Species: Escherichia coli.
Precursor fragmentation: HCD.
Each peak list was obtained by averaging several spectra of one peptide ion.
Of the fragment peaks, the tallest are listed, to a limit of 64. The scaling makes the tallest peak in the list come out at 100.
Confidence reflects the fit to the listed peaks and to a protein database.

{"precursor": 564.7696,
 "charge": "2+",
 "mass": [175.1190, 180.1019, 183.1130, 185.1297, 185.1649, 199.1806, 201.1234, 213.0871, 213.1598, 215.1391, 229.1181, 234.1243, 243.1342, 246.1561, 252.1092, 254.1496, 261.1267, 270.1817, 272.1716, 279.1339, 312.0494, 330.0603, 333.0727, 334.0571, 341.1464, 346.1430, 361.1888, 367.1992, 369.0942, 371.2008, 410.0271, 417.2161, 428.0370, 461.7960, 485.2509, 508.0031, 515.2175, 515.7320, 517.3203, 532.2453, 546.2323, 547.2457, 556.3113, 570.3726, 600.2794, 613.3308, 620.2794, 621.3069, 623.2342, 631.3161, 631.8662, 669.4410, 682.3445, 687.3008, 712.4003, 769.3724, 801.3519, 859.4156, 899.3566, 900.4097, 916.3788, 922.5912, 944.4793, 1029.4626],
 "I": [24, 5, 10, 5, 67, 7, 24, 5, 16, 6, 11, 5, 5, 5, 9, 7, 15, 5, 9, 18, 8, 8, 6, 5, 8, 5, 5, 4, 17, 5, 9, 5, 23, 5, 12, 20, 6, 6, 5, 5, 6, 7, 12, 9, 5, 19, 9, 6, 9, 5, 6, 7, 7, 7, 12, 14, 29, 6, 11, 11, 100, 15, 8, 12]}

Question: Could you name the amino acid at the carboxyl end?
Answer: Arginine (R).

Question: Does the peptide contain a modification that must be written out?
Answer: No, none.

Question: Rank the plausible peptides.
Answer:
1) VIDNSDFYR: 99%

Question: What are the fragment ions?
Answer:
y1: 175.1190
y3: 485.2509
y4: 600.2794
y6: 801.3519
y7: 916.3788
y8: 1029.4626
b2: 213.1598
y7-17: 899.3566
a2: 185.1649

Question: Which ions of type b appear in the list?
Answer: b2.